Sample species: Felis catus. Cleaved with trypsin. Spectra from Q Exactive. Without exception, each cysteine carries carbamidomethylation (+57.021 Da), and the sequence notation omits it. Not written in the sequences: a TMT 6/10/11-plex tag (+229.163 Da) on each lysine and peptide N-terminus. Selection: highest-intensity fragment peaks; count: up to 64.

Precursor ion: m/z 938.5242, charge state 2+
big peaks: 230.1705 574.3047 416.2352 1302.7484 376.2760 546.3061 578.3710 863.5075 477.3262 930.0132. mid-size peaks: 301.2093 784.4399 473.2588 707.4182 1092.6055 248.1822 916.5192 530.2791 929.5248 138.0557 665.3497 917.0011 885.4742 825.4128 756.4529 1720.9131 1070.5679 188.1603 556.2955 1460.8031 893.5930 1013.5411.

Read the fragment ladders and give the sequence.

The precursor m/z of 938.5242 at charge 2+ translates to a neutral mass of 1875.034 Da.

y-ion series, C-terminus onward, starting at 19.018 (water plus a proton):
y1 376.2760: +357.2582 = K(+229.16)
y2 477.3262: +101.0502 = T
y3 578.3710: +101.0448 = T
y4 707.4182: +129.0472 = E
y ion 863.5075: +156.0893 = tentatively R, or G + V, order unknown
y ion 1092.6055: +229.0980 = tentatively Q + T, order unknown
y ion 1302.7484: +210.1429 = tentatively L/I + P, order unknown
y ion 1460.8031: +158.0547 = tentatively A + S, or G + T, order unknown
Gap between the last y ion and the whole peptide (MH+): 415.24 = tentatively W, or A + D, or E + G, after taking off the terminal +229.16, order unknown

Take a proton (1.007) as the start and read the b series from the N-terminus:
b1 301.2093: +300.2020 = A with the terminal +229.16
b2 416.2352: +115.0259 = D
b3 473.2588: +57.0236 = G
b4 574.3047: +101.0459 = T
b6 784.4399: +210.1352 = tentatively L/I + P, order unknown
b7 885.4742: +101.0343 = T
b8 1013.5411: +128.0669 = Q
b9 1070.5679: +57.0268 = G

From b 1070.5679, y 707.4182 and the neutral mass: 99.06 = V

These singly charged ions give only part of the sequence: ADGT[210.1352 Da]TQGVETTK.

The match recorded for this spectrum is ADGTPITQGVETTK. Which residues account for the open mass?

210.1352 Da is PI, whose residues add up to 210.137.
Calculated mass 1875.036 Da; observed 1875.034 Da.

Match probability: 99%
Peak labels:
| m/z | ion |
|---|---|
| 376.2760 | y1 |
| 477.3262 | y2 |
| 578.3710 | y3 |
| 707.4182 | y4 |
| 863.5075 | y6 |
| 1092.6055 | y8 |
| 1302.7484 | y10 |
| 1460.8031 | y12 |
| 301.2093 | b1 |
| 416.2352 | b2 |
| 473.2588 | b3 |
| 574.3047 | b4 |
| 784.4399 | b6 |
| 885.4742 | b7 |
| 1013.5411 | b8 |
| 1070.5679 | b9 |
| 556.2955 | b4-H2O |
| 546.3061 | a4 |
| 929.5248 | precursor-H2O++ |
| 930.0132 | precursor-NH3++ |
| 230.1705 | whole tag |